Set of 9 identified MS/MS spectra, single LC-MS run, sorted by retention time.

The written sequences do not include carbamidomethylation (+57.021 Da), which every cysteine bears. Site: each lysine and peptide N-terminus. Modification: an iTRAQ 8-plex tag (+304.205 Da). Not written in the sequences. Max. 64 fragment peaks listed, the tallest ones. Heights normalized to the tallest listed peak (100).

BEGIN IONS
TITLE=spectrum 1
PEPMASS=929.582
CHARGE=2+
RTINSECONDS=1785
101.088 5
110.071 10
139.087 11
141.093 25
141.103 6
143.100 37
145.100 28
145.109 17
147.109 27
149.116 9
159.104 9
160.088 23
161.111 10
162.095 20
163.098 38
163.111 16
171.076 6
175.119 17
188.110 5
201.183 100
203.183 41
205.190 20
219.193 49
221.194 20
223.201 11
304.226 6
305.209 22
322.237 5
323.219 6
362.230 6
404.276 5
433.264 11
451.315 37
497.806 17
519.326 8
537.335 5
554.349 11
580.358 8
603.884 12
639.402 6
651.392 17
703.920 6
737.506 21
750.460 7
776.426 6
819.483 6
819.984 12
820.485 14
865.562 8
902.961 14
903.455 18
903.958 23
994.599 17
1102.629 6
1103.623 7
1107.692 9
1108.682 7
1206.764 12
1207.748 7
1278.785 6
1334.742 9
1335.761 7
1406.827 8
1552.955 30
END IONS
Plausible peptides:
  KQEIVAEK via the M+1 peak: 99%
Protein: Coronin-1C (CORO1C, Q9ULV4)
Protein positions: 205-212
Observed mass: 1857.149 Da (M+1 peak)
Annotated peaks: y1 +K = 451.32; y2 +E = 580.36; y3 +A = 651.39; y4 +V = 750.46; b1 +K = 737.51; b2 +Q = 865.56; b3 +E = 994.60; b4 +I = 1107.69; b4²⁺ = 554.35; b5 +V = 1206.76; b5²⁺ = 603.88; b6²⁺ +A = 639.40; b7 +E = 1406.83; b7²⁺ = 703.92; y7-H2O = 1102.63; y7-NH3 = 1103.62; cleaved tag = 305.21

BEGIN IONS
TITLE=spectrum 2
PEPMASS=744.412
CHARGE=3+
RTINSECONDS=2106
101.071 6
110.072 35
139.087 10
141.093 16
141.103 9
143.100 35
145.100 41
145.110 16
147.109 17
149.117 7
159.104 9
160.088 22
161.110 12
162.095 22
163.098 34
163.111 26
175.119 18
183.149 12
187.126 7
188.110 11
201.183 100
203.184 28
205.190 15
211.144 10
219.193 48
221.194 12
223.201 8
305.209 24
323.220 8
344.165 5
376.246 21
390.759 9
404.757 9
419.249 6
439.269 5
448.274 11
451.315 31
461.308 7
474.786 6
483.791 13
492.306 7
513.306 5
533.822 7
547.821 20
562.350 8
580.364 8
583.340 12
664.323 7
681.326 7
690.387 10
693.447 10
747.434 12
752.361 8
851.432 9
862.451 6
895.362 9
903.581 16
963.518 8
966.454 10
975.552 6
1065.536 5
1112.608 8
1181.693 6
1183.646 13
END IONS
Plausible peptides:
  RPLHSAQAVDVASASNFR via the M+1 peak: 90%
Protein: Aminopeptidase B (RNPEP, Q9H4A4)
Protein positions: 15-32
Observed mass: 2230.214 Da (M+1 peak)
Annotated peaks: y1 +R = 175.12; y6 = 681.33; y7 +A = 752.36; y8 +V = 851.43; y9 +D = 966.45; y10 +V = 1065.54; b1 +R = 461.31; b4²⁺ +PLH = 404.76; b5²⁺ +S = 448.27; b6²⁺ +A = 483.79; b7²⁺ +Q = 547.82; b8²⁺ +A = 583.34; b10²⁺ +VD = 690.39; b5-H2O²⁺ = 439.27; b6-H2O²⁺ = 474.79; imm Q = 101.07; imm H = 110.07; cleaved tag = 305.21

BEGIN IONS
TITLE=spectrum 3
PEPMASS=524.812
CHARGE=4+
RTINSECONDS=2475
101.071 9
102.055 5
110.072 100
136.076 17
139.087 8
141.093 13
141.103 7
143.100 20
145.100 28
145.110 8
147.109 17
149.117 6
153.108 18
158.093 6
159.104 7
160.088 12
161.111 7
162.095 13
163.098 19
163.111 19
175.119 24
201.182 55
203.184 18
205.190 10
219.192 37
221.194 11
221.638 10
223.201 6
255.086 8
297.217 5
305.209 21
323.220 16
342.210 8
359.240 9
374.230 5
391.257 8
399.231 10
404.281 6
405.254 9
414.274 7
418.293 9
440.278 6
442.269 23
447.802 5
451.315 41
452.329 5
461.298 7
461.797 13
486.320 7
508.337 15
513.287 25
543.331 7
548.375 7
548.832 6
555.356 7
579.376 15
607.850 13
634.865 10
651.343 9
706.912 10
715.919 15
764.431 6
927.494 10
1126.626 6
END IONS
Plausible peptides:
  HIQNIDIQHLAGK via the M+1 peak: 99%
Protein: Apolipoprotein B-100 (APOB, P04114)
Protein positions: 2272-2284
Observed mass: 2095.219 Da (M+1 peak)
Annotated peaks: y1 +K = 451.32; y2 +G = 508.34; y3 +A = 579.38; y10²⁺ = 706.91; b1 +H = 442.27; b1²⁺ = 221.64; b2 +I = 555.36; b3²⁺ +Q = 342.21; b4²⁺ +N = 399.23; b6²⁺ +ID = 513.29; a1 = 414.27; imm Q = 101.07; imm H = 110.07

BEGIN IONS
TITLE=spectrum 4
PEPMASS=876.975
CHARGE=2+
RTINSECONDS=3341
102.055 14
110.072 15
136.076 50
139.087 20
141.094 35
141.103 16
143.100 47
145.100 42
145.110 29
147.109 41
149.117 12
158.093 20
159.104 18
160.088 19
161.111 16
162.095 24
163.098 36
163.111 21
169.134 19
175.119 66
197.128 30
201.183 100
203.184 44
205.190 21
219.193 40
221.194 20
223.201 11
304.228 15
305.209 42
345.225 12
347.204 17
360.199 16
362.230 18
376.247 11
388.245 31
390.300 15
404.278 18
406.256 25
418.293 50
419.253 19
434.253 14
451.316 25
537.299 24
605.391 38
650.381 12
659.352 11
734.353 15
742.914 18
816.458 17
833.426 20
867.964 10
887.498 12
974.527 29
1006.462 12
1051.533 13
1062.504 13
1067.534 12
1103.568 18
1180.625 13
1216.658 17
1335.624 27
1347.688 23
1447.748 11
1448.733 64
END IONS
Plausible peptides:
  TMLESAGGLIQ(deam)TAR: 95%
Protein: Talin-1 (TLN1, Q9Y490)
Protein positions: 1605-1618
Observed mass: 1751.935 Da
Annotated peaks: y1 +R = 175.12; y3 +TA = 347.20; y8 = 816.46; y9 +A = 887.50; y10 +S = 974.53; y11 +E = 1103.57; y12 +L = 1216.66; y13 +M = 1347.69; b1 +T = 406.26; b2 +M = 537.30; b3 +L = 650.38; b8 = 1051.53; y1-NH3 = 158.09; parent-H2O²⁺ = 867.96; imm E = 102.06

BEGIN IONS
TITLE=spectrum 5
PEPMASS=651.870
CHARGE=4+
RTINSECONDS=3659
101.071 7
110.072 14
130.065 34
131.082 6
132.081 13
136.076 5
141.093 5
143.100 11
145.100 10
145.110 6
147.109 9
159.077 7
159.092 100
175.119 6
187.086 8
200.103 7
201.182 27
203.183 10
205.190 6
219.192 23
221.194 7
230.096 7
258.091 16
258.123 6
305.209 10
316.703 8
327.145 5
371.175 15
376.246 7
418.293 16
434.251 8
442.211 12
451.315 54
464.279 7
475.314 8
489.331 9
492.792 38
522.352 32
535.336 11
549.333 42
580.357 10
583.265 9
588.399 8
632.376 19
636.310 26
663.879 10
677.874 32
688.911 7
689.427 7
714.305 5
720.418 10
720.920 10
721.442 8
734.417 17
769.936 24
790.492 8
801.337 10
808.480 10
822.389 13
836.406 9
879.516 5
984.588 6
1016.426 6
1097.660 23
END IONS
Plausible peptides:
  LAVTTHGLPCLAWASAQAK via the M+1 peak: 99%
Protein: Prothrombin (F2, P00734)
Protein positions: 225-243
Observed mass: 2603.451 Da (M+1 peak)
Annotated peaks: y1 +K = 451.32; y2 +A = 522.35; y4 +AQ = 721.44; y5 +S = 808.48; y6 +A = 879.52; b1 +L = 418.29; b2 +A = 489.33; b3 +V = 588.40; b5 +TT = 790.49; b6²⁺ +H = 464.28; b7 +G = 984.59; b7²⁺ = 492.79; b8 +L = 1097.66; b8²⁺ = 549.33; b10²⁺ +PC = 677.87; b11²⁺ +L = 734.42; b12²⁺ +A = 769.94; internal AS-CO = 131.08; internal AS = 159.08; internal AQ = 200.10; internal PC-CO = 230.10; internal PC = 258.09; internal AW = 258.12; internal LPC = 371.18; internal PCLA = 442.21; imm Q = 101.07; imm H = 110.07; imm W = 159.09; cleaved tag = 305.21

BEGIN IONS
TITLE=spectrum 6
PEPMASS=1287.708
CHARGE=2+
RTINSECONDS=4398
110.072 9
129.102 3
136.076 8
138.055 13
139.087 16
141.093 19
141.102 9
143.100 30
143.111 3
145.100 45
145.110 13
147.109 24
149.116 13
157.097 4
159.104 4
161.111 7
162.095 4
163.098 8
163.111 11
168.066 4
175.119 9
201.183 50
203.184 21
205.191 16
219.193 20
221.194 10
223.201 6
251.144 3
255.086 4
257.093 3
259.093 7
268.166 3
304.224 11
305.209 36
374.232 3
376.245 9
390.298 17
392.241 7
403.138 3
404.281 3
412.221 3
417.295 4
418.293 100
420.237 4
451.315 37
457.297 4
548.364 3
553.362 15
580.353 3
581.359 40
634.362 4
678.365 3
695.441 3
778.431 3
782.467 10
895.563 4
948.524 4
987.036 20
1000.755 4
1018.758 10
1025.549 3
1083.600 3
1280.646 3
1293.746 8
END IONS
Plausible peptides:
  IYPTVNCQPLGMISLMK via the M+1 peak: 99%
Protein: Kininogen-1 (KNG1, P01042)
Protein positions: 364-380
Observed mass: 2573.401 Da (M+1 peak)
Annotated peaks: y1 +K = 451.32; y3 +LM = 695.44; y4 +S = 782.47; y5 +I = 895.56; y7 +GM = 1083.60; y9 +PL = 1293.75; y14²⁺ = 948.52; b1 +I = 418.29; b2 +Y = 581.36; b8 = 1280.65; a1 = 390.30; a2 = 553.36; internal PLG = 268.17; internal NCQ = 403.14; imm Y = 136.08; cleaved tag = 305.21

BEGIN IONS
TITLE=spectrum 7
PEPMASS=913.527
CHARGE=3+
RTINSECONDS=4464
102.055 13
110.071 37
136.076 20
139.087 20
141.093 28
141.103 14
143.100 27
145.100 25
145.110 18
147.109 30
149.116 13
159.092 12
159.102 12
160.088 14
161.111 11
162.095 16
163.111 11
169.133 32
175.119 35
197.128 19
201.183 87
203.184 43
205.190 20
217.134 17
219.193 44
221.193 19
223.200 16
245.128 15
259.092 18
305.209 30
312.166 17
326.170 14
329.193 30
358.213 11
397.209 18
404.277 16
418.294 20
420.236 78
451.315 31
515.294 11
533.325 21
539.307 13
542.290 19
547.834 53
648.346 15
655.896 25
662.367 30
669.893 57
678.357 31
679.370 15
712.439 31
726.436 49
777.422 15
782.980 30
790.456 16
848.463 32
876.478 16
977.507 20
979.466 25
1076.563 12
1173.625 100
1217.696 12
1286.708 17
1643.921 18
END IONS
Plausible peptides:
  DLEKPFLLPVEAVYSVPGR via the M+1 peak: 99%
Protein: Elongation factor Tu, mitochondrial (TUFM, P49411)
Protein positions: 256-274
Observed mass: 2737.559 Da (M+1 peak)
Annotated peaks: y1 +R = 175.12; y3 +PG = 329.19; y5 +SV = 515.29; y6 +Y = 678.36; y7 +V = 777.42; y8 +A = 848.46; y9 +E = 977.51; y10 +V = 1076.56; y11 +P = 1173.63; y12 +L = 1286.71; y15 +PFL = 1643.92; b1 +D = 420.24; b2 +L = 533.33; b3 +E = 662.37; b4²⁺ +K = 547.83; b6²⁺ +PF = 669.89; b7²⁺ +L = 726.44; b8²⁺ +L = 782.98; y3-NH3 = 312.17; internal PV-CO = 169.13; internal PV = 197.13; internal PF-CO = 217.13; internal PF = 245.13; internal PVE = 326.17; internal PFL = 358.21; internal PVEA = 397.21; imm E = 102.06; imm Y = 136.08

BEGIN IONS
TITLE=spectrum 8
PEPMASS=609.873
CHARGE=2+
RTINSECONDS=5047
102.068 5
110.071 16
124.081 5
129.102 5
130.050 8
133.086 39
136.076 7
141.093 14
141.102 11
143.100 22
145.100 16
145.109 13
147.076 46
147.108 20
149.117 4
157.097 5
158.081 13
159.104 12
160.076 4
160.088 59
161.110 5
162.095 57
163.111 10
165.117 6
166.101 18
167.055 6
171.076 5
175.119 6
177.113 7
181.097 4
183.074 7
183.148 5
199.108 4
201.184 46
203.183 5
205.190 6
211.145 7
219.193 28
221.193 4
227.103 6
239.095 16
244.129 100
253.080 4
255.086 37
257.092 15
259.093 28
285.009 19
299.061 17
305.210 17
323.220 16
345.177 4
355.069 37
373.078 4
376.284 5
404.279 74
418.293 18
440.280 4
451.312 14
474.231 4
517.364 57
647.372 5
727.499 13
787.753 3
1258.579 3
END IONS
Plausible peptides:
  VIPLFTPQ: 99%
Observed mass: 1217.731 Da
Specificity: one end was not made by the enzyme
Annotated peaks: y1 +Q = 147.08; y2 +P = 244.13; y3 +T = 345.18; b1 +V = 404.28; b2 +I = 517.36; b4 +PL = 727.50; y1-NH3 = 130.05; y2-NH3 = 227.10; y4-H2O = 474.23; a1 = 376.28; cleaved tag = 305.21

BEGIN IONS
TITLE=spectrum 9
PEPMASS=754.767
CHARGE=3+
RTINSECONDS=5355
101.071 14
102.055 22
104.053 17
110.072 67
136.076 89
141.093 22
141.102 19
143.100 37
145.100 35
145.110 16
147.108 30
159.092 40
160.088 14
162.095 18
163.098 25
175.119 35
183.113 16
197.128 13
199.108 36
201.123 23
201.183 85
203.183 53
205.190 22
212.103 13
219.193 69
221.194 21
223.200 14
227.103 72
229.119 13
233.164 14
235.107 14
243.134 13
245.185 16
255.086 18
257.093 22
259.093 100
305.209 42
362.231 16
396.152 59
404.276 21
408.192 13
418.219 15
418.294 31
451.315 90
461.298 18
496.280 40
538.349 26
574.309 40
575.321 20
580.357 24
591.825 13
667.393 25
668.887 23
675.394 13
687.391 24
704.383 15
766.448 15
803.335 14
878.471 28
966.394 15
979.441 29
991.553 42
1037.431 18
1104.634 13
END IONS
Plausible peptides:
  LMNTNLIFIMVESK via the M+1 peak: 99%
Protein: Voltage-dependent calcium channel subunit alpha-2/delta-1 (CACNA2D1, P54289)
Protein positions: 1008-1021
Observed mass: 2261.279 Da (M+1 peak)
Annotated peaks: y1 +K = 451.32; y2 +S = 538.35; y3 +E = 667.39; y4 +V = 766.45; b1 +L = 418.29; b5 = 878.47; b6 +L = 991.55; b7 +I = 1104.63; imm E = 102.06; imm M = 104.05; cleaved tag = 305.21

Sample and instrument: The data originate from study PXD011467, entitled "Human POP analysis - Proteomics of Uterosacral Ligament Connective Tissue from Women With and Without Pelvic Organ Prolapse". Taxonomy: Homo sapiens. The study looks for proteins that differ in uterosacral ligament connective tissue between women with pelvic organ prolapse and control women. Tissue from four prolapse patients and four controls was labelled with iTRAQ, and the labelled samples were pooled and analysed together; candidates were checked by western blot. Conditions of this sample: material: uterosacral ligament connective tissue. The protease used was trypsin. Spectra were acquired on Q Exactive.